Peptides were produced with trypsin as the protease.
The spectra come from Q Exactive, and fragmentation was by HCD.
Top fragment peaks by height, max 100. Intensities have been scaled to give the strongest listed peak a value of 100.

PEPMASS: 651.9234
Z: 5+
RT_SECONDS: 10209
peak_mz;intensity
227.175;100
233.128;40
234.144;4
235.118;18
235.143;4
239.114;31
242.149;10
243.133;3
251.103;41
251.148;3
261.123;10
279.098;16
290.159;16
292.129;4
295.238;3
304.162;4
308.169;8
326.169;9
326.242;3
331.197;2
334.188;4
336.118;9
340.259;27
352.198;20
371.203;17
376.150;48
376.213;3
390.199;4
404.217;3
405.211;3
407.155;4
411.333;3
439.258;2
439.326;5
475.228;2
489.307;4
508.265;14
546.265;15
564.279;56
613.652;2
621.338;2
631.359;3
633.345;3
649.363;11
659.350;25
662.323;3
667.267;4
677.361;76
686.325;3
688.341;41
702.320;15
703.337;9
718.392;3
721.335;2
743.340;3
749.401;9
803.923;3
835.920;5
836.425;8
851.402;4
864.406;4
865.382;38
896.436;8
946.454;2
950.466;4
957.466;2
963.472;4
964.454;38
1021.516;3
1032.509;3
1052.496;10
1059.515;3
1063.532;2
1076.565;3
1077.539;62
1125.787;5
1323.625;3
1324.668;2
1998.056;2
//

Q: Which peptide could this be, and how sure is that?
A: HTLPDLPYDYGALEPHINAEIM[+15.9949]QLHHSK
Posterior probability: 0.99

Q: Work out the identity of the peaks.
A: b6 (677.361), b5 (564.279), int PYD (376.150), b2 (239.114), b6-H2O (659.350), b3 (352.198), y3 (371.203), b5-H2O (546.265), y4 (508.265), a6 (649.363), int GAL (242.149), b9 (1052.496), int DYG (336.118), int LPD (326.169), y6 (749.401), y7 (896.436), y14²⁺+i (836.425), y14²⁺ (835.920), int DYGA (407.155), int YGA (292.129), b3-H2O (334.188), y2 (234.144), int PYDYGA (667.267), y11²⁺ (662.323), y11 (1323.625), int YGAL (405.211), b19²⁺ (1059.515), y14-CH4SO²⁺ (803.923), y5 (621.338)

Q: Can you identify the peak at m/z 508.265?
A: Assignment for m/z 508.265: y4, i.e. the last 4 residues (HHSK), charge 1+.

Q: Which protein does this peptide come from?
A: Superoxide dismutase (B5KFS8), residues 28 to 55 (other genes whose proteins hold it: 4).

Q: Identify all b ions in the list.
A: b2, b3, b5, b6, b9 and b19.